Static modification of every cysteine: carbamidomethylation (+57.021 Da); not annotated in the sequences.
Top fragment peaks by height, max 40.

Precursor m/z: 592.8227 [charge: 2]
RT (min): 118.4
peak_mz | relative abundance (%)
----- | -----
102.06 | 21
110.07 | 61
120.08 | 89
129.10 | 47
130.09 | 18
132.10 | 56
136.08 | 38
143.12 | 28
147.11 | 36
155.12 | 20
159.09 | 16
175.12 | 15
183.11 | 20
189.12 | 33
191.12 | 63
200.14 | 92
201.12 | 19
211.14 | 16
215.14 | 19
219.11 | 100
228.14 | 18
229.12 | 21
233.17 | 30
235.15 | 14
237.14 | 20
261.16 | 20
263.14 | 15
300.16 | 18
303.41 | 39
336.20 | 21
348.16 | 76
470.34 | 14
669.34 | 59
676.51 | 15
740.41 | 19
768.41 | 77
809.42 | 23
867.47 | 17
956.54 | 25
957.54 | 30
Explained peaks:
- y1, 132.10
- y2, 189.12
- b2, 237.14
- b3, 336.20
- b6, 669.34
- b7, 768.41
- b8, 867.47
- y3-H2O, 300.16
- a7, 740.41
- imm. E, 102.06
- imm. H, 110.07
- imm. F, 120.08
Best match: HVVFGEVVEGL [0.99]
Chemical formula: C55H85N13O16 | Calculated mass: 1183.6237 Da | Error: +6.0 ppm | Intensity explained: 36% | Cleavages seen: 7 of 10 | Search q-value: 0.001 | Observed mass: 1183.631 Da | Specificity: one end was not made by the enzyme

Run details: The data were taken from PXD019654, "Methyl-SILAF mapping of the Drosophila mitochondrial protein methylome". Sample from Drosophila melanogaster. Digestion enzyme: trypsin. Ions fragmented via HCD.